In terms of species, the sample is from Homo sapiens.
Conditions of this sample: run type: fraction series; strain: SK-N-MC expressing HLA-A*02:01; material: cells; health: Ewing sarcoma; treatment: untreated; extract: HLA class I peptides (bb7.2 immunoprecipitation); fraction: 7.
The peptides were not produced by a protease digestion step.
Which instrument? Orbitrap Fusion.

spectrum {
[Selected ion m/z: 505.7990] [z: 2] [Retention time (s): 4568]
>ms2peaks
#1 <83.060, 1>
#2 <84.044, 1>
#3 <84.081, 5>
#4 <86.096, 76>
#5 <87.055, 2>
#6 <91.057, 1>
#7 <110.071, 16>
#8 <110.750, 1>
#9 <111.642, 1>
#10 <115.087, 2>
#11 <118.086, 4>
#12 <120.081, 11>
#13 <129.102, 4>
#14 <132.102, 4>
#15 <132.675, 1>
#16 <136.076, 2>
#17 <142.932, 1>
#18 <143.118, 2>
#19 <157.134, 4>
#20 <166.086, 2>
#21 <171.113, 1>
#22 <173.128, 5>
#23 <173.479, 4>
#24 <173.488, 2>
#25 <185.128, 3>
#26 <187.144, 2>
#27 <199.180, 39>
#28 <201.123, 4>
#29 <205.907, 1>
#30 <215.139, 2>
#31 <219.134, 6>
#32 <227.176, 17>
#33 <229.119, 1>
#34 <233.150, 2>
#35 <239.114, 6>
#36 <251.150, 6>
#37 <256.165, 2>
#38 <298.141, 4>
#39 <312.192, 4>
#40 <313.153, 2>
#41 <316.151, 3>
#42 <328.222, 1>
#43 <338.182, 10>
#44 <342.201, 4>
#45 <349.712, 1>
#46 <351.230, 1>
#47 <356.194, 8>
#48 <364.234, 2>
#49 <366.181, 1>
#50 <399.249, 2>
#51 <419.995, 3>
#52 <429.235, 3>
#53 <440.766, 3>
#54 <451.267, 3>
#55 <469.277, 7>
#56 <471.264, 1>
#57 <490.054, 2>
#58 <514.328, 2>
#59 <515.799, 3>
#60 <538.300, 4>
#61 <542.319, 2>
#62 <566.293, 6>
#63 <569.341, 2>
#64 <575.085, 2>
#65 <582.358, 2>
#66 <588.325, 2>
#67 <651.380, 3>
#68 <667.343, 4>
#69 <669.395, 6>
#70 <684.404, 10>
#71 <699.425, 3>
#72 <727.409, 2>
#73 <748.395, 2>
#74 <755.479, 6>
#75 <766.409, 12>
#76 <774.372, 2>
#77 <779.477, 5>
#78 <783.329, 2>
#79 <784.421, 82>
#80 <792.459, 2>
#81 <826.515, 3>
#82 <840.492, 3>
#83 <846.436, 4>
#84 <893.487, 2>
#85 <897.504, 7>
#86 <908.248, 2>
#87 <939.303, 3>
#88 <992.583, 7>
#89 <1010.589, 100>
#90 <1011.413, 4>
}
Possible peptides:
- LIDSLLHTV [confident, 99%]
Modifications: none; Molecular formula: C46H79N11O14; Explained intensity: 71%; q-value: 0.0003; From protein: Ryanodine receptor 2 (RYR2, Q92736); Position in protein: 2544-2552; Protein's organism: Homo sapiens; Measured neutral mass: 1009.583 Da; Order not shown by the fragments: none
Labelled peaks: L/I immonium = 86.096; H immonium = 110.071; y1 = 118.086; a2 = 199.180; y2-H2O = 201.123; y2 = 219.134; b2 = 227.176; internal ID = 229.119; internal HT = 239.114; internal LH = 251.150; internal IDS-H2O = 298.141; internal IDS = 316.151; y3-H2O = 338.182; b3 = 342.201; y3 = 356.194; internal LLH = 364.234; b4 = 429.235; y4-H2O = 451.267; y4 = 469.277; b5 = 542.319; y5 = 582.358; y6-H2O = 651.380; y6 = 669.395; y7-H2O = 766.409; y7 = 784.421; b7 = 792.459; y8 = 897.504; prec = 1010.589